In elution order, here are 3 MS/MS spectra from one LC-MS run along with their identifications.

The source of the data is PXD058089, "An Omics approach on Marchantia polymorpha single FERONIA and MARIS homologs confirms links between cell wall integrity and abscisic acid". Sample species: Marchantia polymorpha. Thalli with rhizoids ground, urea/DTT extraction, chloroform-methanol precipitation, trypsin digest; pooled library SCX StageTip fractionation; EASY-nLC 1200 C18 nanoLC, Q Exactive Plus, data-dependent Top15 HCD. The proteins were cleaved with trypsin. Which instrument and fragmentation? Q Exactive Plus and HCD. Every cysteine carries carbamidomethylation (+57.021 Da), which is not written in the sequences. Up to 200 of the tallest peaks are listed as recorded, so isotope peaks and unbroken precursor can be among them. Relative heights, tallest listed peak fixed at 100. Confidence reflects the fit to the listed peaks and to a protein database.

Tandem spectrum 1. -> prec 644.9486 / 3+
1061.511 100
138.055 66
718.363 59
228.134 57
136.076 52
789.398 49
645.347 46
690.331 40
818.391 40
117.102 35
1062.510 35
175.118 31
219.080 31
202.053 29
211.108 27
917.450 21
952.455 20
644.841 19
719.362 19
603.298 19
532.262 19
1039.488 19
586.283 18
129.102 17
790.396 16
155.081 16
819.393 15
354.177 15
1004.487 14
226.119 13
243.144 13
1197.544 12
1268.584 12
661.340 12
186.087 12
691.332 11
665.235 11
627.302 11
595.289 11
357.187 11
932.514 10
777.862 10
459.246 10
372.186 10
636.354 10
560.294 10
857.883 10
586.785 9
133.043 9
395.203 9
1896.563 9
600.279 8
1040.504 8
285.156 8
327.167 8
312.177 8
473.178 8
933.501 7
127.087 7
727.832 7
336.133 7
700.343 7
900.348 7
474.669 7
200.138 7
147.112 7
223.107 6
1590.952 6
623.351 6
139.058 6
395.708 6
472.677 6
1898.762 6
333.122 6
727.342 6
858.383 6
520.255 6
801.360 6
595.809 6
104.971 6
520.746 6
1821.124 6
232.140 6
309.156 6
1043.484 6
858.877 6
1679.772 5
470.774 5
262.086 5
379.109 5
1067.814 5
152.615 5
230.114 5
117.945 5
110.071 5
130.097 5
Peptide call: AM[Oxidation]CTGQAGTSYAGTTFHR
Reliability: near certain, 99%
Runners-up: n/a
Assigned peaks: 175.118 -> y1 +R, 312.177 -> y2 +H, 459.246 -> y3 +F, 560.294 -> y4 +T, 661.340 -> y5 +T, 718.363 -> y6 +G, 789.398 -> y7 +A, 395.203 -> y7++, 952.455 -> y8 +Y, 1039.488 -> y9 +S, 520.255 -> y9++, 1268.584 -> y12 +AGT, 727.342 -> y14++ +GQ, 777.862 -> y15++ +T, 857.883 -> y16++ +C, 219.080 -> b2 +AM[Oxidation], 379.109 -> b3 +C, 665.235 -> b6 +TGQ, 700.343 -> y6-H2O, 155.081 -> b2-CH4SO, 473.178 -> b5-CH4SO, 230.114 -> internal AGT, 110.071 -> H immonium, 133.043 -> C(cam) immonium, 136.076 -> Y immonium, 395.708 -> y7++ isotope, 719.362 -> y6 isotope, 790.396 -> y7 isotope, 858.383 -> y16++ isotope
Likely interfering peptide: VQGSVQSAGGWGR, charge 2, m/z 644.82; its peaks: 228.134 -> b2, 232.140 -> y2, 285.156 -> b3, 372.186 -> b4, 532.262 -> y5, 603.298 -> y6, 690.331 -> y7, 818.391 -> y8, 1004.487 -> y10, 1061.511 -> y11

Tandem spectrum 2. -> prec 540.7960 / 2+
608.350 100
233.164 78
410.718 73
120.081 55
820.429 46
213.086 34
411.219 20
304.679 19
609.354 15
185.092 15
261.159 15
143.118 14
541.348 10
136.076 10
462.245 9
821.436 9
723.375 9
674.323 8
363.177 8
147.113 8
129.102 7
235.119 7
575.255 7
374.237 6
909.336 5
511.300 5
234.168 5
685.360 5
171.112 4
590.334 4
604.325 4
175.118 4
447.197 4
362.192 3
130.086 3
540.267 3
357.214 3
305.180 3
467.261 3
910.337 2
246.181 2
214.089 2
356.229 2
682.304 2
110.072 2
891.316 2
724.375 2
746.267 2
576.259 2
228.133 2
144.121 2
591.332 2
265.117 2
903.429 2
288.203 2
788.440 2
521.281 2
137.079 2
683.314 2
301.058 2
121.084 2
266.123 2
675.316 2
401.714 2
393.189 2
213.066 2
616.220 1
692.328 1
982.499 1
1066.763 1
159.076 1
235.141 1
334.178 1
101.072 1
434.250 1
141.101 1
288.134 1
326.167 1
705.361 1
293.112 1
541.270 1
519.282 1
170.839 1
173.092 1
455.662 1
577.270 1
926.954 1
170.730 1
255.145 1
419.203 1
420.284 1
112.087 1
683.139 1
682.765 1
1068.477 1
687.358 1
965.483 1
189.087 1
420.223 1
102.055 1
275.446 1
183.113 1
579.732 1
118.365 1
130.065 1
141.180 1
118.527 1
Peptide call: FLPDPHQVK
Reliability: near certain, 99%
Runners-up: n/a
Assigned peaks: 147.113 -> y1 +K, 246.181 -> y2 +V, 374.237 -> y3 +Q, 511.300 -> y4 +H, 608.350 -> y5 +P, 304.679 -> y5++, 723.375 -> y6 +D, 362.192 -> y6++, 820.429 -> y7 +P, 410.718 -> y7++, 467.261 -> y8++ +L, 261.159 -> b2 +FL, 129.102 -> y1-H2O, 130.086 -> y1-NH3, 356.229 -> y3-H2O, 357.214 -> y3-NH3, 705.361 -> y6-H2O, 401.714 -> y7-H2O++, 233.164 -> a2, 185.092 -> internal PD-CO, 213.086 -> internal PD, 228.133 -> internal QV, 235.119 -> internal PH, 266.123 -> internal HQ, 363.177 -> internal PHQ, 447.197 -> internal PDPH, 462.245 -> internal PHQV, 575.255 -> internal PDPHQ, 674.323 -> internal PDPHQV, 101.072 -> Q immonium, 110.072 -> H immonium, 120.081 -> F immonium, 121.084 -> F immonium isotope, 214.089 -> internal PD isotope, 234.168 -> a2 isotope, 305.180 -> y5++ isotope, 411.219 -> y7++ isotope, 576.259 -> internal PDPHQ isotope, 609.354 -> y5 isotope, 724.375 -> y6 isotope, 821.436 -> y7 isotope

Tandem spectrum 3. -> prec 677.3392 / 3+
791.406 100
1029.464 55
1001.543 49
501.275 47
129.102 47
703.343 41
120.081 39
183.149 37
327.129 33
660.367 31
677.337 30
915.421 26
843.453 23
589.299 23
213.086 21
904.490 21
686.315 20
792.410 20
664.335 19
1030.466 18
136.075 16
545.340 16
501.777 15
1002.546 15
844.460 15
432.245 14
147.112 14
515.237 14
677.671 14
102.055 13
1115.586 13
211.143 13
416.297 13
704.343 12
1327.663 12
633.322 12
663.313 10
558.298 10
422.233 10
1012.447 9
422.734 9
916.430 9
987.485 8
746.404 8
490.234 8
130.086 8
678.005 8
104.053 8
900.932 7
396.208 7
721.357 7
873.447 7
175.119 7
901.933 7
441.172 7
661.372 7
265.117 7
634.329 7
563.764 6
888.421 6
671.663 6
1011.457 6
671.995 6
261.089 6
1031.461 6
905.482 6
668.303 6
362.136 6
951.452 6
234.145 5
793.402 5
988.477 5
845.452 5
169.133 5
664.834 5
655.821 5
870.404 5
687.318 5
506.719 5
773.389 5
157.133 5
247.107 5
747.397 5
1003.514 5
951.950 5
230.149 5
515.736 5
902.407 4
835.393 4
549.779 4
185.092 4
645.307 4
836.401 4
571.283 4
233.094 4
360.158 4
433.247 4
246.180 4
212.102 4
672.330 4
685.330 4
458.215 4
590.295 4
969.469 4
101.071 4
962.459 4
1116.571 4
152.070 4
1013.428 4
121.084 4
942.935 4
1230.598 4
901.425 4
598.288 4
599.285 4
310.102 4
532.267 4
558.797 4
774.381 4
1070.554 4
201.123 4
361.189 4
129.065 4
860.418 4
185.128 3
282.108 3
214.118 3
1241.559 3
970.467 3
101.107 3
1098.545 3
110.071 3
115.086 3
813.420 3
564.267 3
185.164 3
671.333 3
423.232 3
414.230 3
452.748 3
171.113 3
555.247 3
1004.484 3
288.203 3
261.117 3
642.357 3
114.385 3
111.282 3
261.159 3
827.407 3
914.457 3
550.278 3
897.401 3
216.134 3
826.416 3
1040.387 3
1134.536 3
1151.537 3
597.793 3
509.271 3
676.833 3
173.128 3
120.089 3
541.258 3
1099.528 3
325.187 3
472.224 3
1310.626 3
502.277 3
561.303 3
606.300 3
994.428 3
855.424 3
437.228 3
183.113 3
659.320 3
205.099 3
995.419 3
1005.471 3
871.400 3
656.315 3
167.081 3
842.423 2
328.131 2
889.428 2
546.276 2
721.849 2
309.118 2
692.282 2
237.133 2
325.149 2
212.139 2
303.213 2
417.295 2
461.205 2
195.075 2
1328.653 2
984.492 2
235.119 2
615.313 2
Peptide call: KTMEVNPDNPIMDELRK
Reliability: near certain, 99%
Runners-up: n/a
Assigned peaks: 147.112 -> y1 +K, 303.213 -> y2 +R, 416.297 -> y3 +L, 545.340 -> y4 +E, 660.367 -> y5 +D, 791.406 -> y6 +M, 396.208 -> y6++, 904.490 -> y7 +I, 452.748 -> y7++, 1001.543 -> y8 +P, 501.275 -> y8++, 1115.586 -> y9 +N, 558.298 -> y9++, 1327.663 -> y11 +PD, 664.335 -> y11++, 721.357 -> y12++ +N, 900.932 -> y15++ +MEV, 951.452 -> y16++ +T, 230.149 -> b2 +KT, 361.189 -> b3 +M, 490.234 -> b4 +E, 589.299 -> b5 +V, 703.343 -> b6 +N, 915.421 -> b8 +PD, 458.215 -> b8++, 1029.464 -> b9 +N, 515.237 -> b9++, 563.764 -> b10++ +P, 129.102 -> y1-H2O, 130.086 -> y1-NH3, 642.357 -> y5-H2O, 773.389 -> y6-H2O, 774.381 -> y6-NH3, 549.779 -> y9-NH3++, 655.821 -> y11-NH3++, 942.935 -> y16-NH3++, 212.139 -> b2-H2O, 472.224 -> b4-H2O, 685.330 -> b6-H2O, 686.315 -> b6-NH3, 1011.457 -> b9-H2O, 1012.447 -> b9-NH3, 506.719 -> b9-NH3++, 555.247 -> b10-NH3++, 101.107 -> a1, 561.303 -> a5, 671.333 -> precursor-H2O+++, 671.663 -> precursor-NH3+++, 677.337 -> precursor+++, 183.149 -> internal PI-CO, 185.092 -> internal PD-CO, 205.099 -> internal TM-CO, 211.143 -> internal PI, 212.102 -> internal NP, 213.086 -> internal PD, 214.118 -> internal VN, 233.094 -> internal TM, 261.089 -> internal ME, 325.187 -> internal NPI, 327.129 -> internal NPD, 360.158 -> internal MEV, 362.136 -> internal TME, 441.172 -> internal NPDN, 461.205 -> internal TMEV, 668.303 -> internal PDNPIM, 102.055 -> E immonium, 104.053 -> M immonium, 328.131 -> internal NPD isotope, 501.777 -> y8++ isotope, 502.277 -> y8++ 2nd isotope, 515.736 -> b9++ isotope, 550.278 -> y9-NH3++ isotope, 558.797 -> y9++ isotope, 564.267 -> b10++ isotope, 661.372 -> y5 isotope, 664.834 -> y11++ isotope, 671.995 -> precursor-NH3+++ isotope, 672.330 -> precursor-NH3+++ 2nd isotope, 677.671 -> precursor+++ isotope, 678.005 -> precursor+++ 2nd isotope, 687.318 -> b6-NH3 isotope, 704.343 -> b6 isotope, 792.410 -> y6 isotope, 916.430 -> b8 isotope, 951.950 -> y16++ isotope, 1002.546 -> y8 isotope, 1030.466 -> b9 isotope, 1031.461 -> b9 2nd isotope